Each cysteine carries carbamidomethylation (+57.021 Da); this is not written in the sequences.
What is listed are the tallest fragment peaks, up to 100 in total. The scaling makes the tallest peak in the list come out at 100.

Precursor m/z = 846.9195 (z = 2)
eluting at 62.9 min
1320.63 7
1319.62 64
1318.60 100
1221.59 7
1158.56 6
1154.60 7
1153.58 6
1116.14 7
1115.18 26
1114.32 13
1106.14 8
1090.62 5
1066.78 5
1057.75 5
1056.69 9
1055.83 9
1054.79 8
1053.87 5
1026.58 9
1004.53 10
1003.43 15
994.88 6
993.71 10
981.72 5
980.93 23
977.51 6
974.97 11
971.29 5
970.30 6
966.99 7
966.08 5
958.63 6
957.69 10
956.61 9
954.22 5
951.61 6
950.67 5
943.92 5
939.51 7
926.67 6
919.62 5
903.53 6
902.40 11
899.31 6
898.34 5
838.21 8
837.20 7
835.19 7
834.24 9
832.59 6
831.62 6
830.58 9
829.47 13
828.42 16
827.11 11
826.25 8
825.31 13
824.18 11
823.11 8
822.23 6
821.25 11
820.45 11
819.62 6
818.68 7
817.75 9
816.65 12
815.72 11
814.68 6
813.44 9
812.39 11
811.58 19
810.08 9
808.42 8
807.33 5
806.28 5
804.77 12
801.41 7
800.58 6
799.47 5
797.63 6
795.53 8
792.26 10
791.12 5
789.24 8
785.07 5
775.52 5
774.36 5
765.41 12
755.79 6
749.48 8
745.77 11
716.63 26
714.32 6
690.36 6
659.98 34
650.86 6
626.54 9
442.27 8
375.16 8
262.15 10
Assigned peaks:
262.15 b2
375.16 b3
659.98 y12^2+
690.36 b6
714.32 y6
716.63 y13^2+
774.36 b7-NH3
801.41 y7
838.21 precursor-H2O^2+
902.40 y8
903.53 y8 iso1
1003.43 y9
1004.53 y9 iso1
1221.59 y11
1318.60 y12
1319.62 y12 iso1
Candidates:
1. FNIPSMTTSYAGIYK, 99%
Modifications: none
Elemental formula: C78H117N17O23S
Monoisotopic mass: 1691.8229 Da
Error: +0.9 ppm
Matched intensity: 32%
Backbone bonds with an ion: 7 of 14
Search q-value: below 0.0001
Order not shown by the fragments: F1-N2, S5-M6, Y10-K15

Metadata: Sample origin: Mus musculus. Sample details: material: pulmonary artery smooth muscle cells; genotype: BMPR2 mutant, PERK conditional knockout; treatment: hypoxia. The protein sample was treated with trypsin for digestion. MS/MS acquired on Orbitrap Fusion ETD. The fragment scans are low resolution (about ±0.5 m/z).